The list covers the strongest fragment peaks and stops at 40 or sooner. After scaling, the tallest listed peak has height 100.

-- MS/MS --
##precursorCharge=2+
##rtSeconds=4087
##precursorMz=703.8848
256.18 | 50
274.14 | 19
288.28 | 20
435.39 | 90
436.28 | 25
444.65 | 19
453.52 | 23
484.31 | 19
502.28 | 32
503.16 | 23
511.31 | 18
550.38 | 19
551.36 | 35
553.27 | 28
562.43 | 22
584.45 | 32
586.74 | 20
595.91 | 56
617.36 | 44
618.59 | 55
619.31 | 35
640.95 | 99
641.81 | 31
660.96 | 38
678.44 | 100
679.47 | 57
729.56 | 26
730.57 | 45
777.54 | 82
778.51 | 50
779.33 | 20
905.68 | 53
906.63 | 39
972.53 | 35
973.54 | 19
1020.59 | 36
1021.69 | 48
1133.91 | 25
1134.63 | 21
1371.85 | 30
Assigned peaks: y(2) +LR (288.28), y(3) +F (435.39), y(4) +D (550.38), y(5) +Q (678.44), y(6) +V (777.54), y(7) +K (905.68), y(7)^2 (453.52), y(8) +D (1020.59), y(9) +L (1133.91), b(3) +SSV (274.14), b(5) +LD (502.28), b(7) +KV (729.56), b(9) +QD (972.53), b(3)-18 (256.18), b(5)-18 (484.31), y(3) iso1 (436.28), y(5) iso1 (679.47), y(6) iso1 (778.51), y(7) iso1 (906.63), b(9) iso1 (973.54)
Likeliest peptide: SSVLDKVQDFLR
ID confidence: 0.99
Modified residues: none
Chemical formula: C62H103N17O20
Calculated monoisotopic mass: 1405.7565 Da
Precursor mass error: -1.1 ppm
Share of listed intensity explained: 53%
Cleavages seen: 8 of 11
Protein match: Phospholipase B-like (PLBD1, A0A8D1QID7)
Residues: 125-136
Organism: Sus scrofa
Measured neutral mass: 1405.755 Da
Order taken from the database: S1-V3, L11-R12

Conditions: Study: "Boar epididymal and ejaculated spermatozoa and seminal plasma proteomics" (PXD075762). organism=Sus scrofa domesticus. Recorded for this sample: strain: Pietrain; material: epididymal spermatozoa; health: mature fertile; fraction: gel band 15; extract: SDS extraction, SDS-PAGE in-gel tryptic digest. The digestion used trypsin. Instrument used: LTQ Orbitrap Velos. Fragmentation used: CID. Low-resolution MS/MS; allow 0.5 m/z on fragment masses.